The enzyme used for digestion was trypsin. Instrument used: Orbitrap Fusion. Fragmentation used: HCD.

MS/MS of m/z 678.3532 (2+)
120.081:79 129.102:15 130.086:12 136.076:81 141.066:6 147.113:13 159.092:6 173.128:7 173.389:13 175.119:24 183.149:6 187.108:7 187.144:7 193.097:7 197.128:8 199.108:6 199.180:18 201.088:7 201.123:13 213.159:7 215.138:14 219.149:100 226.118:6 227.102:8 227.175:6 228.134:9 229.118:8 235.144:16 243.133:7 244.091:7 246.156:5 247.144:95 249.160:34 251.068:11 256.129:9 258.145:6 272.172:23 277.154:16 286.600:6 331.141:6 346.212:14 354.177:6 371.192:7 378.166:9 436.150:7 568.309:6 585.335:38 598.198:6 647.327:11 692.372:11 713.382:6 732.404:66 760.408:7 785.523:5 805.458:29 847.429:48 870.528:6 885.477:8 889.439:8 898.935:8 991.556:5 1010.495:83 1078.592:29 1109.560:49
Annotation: 175.12 is y1 +R, 246.16 is y2 +A, 585.34 is y5 +PEL, 732.40 is y6 +F, 847.43 is y7 +D, 1010.50 is y8 +Y, 1109.56 is y9 +V, 247.14 is b2 +VF, 346.21 is b3 +V, 568.31 is y5-NH3, 219.15 is a2, 199.11 is int PE-CO, 215.14 is int EL-CO, 227.10 is int PE, 243.13 is int EL, 378.17 is int VYD, 120.08 is Imm-F, 136.08 is Imm-Y
Leading candidate: VFVYDFPELAR, probability 99%
PTMs: none; Calculated monoisotopic mass: 1354.6921 Da; Bonds covered: 7 of 10